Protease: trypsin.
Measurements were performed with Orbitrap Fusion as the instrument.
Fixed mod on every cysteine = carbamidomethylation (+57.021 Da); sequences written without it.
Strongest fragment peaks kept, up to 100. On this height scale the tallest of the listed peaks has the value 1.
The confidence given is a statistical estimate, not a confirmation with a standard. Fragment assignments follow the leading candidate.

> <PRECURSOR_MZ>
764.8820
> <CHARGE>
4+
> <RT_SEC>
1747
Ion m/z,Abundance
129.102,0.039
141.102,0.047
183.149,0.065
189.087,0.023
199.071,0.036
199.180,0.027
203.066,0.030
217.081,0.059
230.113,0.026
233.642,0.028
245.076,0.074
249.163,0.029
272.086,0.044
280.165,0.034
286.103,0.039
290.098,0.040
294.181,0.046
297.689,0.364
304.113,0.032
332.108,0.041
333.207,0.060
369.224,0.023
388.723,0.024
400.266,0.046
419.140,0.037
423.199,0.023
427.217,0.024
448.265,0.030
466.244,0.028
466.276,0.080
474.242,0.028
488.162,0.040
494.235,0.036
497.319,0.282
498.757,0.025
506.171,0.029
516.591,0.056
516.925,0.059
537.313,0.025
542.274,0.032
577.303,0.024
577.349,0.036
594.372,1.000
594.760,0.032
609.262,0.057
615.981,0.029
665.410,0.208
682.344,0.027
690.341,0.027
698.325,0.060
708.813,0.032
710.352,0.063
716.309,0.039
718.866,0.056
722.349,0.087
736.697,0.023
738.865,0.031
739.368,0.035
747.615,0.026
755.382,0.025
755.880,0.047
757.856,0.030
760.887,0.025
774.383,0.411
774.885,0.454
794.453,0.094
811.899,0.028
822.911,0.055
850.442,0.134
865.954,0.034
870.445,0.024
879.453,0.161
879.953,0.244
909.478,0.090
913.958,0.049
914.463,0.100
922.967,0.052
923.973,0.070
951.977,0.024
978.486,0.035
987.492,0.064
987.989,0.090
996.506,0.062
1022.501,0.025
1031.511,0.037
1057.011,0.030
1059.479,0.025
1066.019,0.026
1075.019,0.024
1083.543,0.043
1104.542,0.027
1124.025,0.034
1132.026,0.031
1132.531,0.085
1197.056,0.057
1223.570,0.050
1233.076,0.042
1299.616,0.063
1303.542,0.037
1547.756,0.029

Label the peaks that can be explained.
400.27 = y3 +PRK, 497.32 = y4 +P, 249.16 = y4(2+), 594.37 = y5 +P, 297.69 = y5(2+), 665.41 = y6 +A, 333.21 = y6(2+), 794.45 = y7 +E, 909.48 = y8 +D, 996.51 = y9 +S, 498.76 = y9(2+), 1083.54 = y10 +S, 542.27 = y10(2+), 1299.62 = y12 +SE, 755.38 = y14(2+) +PI, 494.24 = b5, 609.26 = b6 +D, 722.35 = b7 +L, 850.44 = b8 +K, 710.35 = b13(2+), 1547.76 = b14 +Q, 774.38 = b14(2+), 516.59 = b14(3+), 822.91 = b15(2+) +P, 879.45 = b16(2+) +I, 922.97 = b17(2+) +S, 987.49 = b18(2+) +E, 1132.03 = b21(2+) +SSD, 129.10 = y1-H2O, 577.35 = y5-NH3, 388.72 = y7-H2O(2+), 870.45 = b16-H2O(2+), 913.96 = b17-H2O(2+), 914.46 = b17-NH3(2+), 1022.50 = b19-NH3(2+), 1223.57 = b23-NH3(2+), 141.10 = a2, 466.24 = a5, 189.09 = internal TS, 199.07 = internal SE-H2O, 203.07 = internal SD, 217.08 = internal SE, 245.08 = internal DE, 272.09 = internal SSD-H2O, 286.10 = internal SES-H2O, 290.10 = internal SSD, 304.11 = internal SES, 332.11 = internal SDE, 419.14 = internal ESSD, 423.20 = internal PTSH, 427.22 = internal PISE, 448.27 = internal PPPR, 698.33 = internal PPNNFQ, 516.93 = b14(3+) 13C, 774.89 = b14(2+) 13C, 879.95 = b16(2+) 13C, 987.99 = b18(2+) 13C

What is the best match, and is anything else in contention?
- APTSHDLKPPNNFQPISESSDEAPPPRK - 99%

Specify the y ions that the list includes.
y3, y4, y5, y6, y7, y8, y9, y10, y12 and y14.

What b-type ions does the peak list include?
b5, b6, b7, b8, b13, b14, b15, b16, b17, b18 and b21.